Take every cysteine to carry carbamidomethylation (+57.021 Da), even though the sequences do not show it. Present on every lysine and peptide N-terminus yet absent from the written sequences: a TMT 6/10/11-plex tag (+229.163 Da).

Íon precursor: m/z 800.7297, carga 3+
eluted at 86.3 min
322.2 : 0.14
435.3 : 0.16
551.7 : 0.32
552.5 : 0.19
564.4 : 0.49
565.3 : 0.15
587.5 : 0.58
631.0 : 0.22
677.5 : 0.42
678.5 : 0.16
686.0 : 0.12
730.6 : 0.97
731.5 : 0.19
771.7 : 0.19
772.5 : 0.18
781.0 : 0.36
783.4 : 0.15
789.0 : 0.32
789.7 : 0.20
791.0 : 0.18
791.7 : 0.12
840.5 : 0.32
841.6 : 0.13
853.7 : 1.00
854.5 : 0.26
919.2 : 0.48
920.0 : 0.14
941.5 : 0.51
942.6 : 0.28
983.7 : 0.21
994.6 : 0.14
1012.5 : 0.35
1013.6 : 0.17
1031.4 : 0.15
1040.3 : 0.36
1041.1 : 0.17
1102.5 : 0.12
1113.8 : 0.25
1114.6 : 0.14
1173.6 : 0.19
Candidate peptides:
#1 VYYCTDAASQATYIELFR (confidence 0.99)
PTMs: only the fixed ones; Elemental formula: C106[13C]4H163N24[15N]O33S; Error: +0.1 ppm; Matched intensity: 73%; Cleavages seen: 11 of 17; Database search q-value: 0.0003; Species: Synechococcus elongatus; Order taken from the database: V1-A7
Ions assigned:
  322.2 y2 +FR
  435.3 y3 +L
  564.4 y4 +E
  677.5 y5 +I
  840.5 y6 +Y
  941.5 y7 +T
  1012.5 y8 +A
  1102.5 b7
  1173.6 b8 +A
  587.5 b8++
  631.0 b9++ +S
  730.6 b11++ +QA
  781.0 b12++ +T
  919.2 b14++ +YI
  983.7 b15++ +E
  1040.3 b16++ +L
  1113.8 b17++ +F
  994.6 y8-H2O
  853.7 b13-H2O++
  565.3 y4 isotope
  678.5 y5 isotope
  841.6 y6 isotope
  942.6 y7 isotope
  1013.6 y8 isotope

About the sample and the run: This sample is of Synechococcus elongatus PCC 7942 = FACHB-805 origin. Sample conditions: strain: PCC 7942; time: dawn; extract: insoluble pellet fraction. The enzyme used for digestion was trypsin. Acquisition: CID on Orbitrap Fusion Lumos. Fragment m/z values are accurate only to about 0.5.